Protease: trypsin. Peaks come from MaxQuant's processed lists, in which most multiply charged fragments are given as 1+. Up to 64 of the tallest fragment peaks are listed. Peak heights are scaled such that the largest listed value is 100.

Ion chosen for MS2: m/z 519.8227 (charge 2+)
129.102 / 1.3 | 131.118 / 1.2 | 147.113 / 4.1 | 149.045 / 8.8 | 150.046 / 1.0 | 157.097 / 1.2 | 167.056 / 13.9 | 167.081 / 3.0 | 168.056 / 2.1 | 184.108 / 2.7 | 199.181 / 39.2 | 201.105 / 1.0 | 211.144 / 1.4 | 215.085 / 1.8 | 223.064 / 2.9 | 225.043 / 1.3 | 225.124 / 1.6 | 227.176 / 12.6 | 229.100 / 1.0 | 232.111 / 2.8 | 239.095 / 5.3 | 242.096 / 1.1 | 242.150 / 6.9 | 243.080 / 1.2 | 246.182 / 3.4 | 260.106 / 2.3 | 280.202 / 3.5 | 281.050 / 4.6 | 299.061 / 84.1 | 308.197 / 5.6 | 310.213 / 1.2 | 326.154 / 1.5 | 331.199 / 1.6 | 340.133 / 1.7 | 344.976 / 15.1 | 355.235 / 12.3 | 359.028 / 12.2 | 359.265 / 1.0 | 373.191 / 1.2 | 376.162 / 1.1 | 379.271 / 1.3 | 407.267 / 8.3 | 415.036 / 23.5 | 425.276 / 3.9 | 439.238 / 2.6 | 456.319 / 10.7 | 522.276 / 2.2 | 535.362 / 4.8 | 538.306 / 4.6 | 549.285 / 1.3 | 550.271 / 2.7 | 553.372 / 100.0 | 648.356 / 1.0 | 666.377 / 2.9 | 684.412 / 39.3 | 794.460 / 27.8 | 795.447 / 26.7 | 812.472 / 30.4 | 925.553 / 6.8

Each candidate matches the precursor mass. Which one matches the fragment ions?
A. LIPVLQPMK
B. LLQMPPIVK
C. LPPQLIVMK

Select B (LLQMPPIVK). b and y ions matched in the spectrum: 4 for A, 10 for B and 4 for C.

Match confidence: secure
Peak assignments:
147.113 → y1
246.182 → y2
359.265 → y3
456.319 → y4
553.372 → y5
684.412 → y6
812.472 → y7
925.553 → y8
227.176 → b2
355.235 → b3
129.102 → y1-H2O
795.447 → y7-NH3
199.181 → a2
201.105 → int(MP-CO)
211.144 → int(PI)
229.100 → int(MP)
232.111 → int(QM-CO)
242.150 → int(LQ)
260.106 → int(QM)
308.197 → int(PPI)
310.213 → int(PIV)
326.154 → int(MPP)
373.191 → int(LQM)
407.267 → int(PPIV)
439.238 → int(MPPI)